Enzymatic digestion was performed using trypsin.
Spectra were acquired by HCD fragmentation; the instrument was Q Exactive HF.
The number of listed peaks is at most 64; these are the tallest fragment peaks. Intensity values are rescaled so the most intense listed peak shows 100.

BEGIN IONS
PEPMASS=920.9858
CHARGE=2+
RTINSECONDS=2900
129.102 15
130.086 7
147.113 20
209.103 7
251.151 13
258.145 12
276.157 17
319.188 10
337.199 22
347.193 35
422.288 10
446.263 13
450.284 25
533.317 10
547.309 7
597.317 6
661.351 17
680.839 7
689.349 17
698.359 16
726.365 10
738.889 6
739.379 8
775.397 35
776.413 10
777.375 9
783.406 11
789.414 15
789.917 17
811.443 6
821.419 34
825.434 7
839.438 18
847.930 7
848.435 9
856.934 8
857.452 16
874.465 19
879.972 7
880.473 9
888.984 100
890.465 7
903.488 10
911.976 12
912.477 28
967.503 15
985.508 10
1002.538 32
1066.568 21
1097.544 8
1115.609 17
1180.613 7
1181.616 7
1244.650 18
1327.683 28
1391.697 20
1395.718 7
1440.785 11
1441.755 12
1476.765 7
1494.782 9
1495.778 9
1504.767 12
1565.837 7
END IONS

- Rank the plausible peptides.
  KAHLM[Oxidation]EIQVNGGTVAEK, probability 0.99

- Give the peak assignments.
  129.102 y1-H2O
130.086 y1-NH3
147.113 y1
209.103 int(AH)
251.151 int(HL)
258.145 y2-H2O
276.157 y2
319.188 b3-H2O
337.199 b3
347.193 y3
422.288 a4
446.263 y4
450.284 b4
533.317 b5-CH4SO
547.309 y5
597.317 b5
661.351 y7
689.349 b13-H2O++
698.359 b13++
726.365 b6
738.889 b14-H2O++
739.379 b14-NH3++
775.397 y8
783.406 b15++
789.414 y15-CH4SO++
789.917 y15-CH4SO++ isotope
821.419 y15++
839.438 b7
847.930 b16++
848.435 y16-NH3++
856.934 y16++
874.465 y9
888.984 parent-CH4SO++
911.976 parent-H2O++
912.477 parent-NH3++
967.503 b8
985.508 y10-NH3
1002.538 y10
1066.568 b9
1115.609 y11
1180.613 b10
1181.616 b10 isotope
1244.650 y12
1327.683 y13-CH4SO
1391.697 y13
1395.718 b13
1476.765 b14-H2O
1494.782 b14
1495.778 b14 isotope
1504.767 y14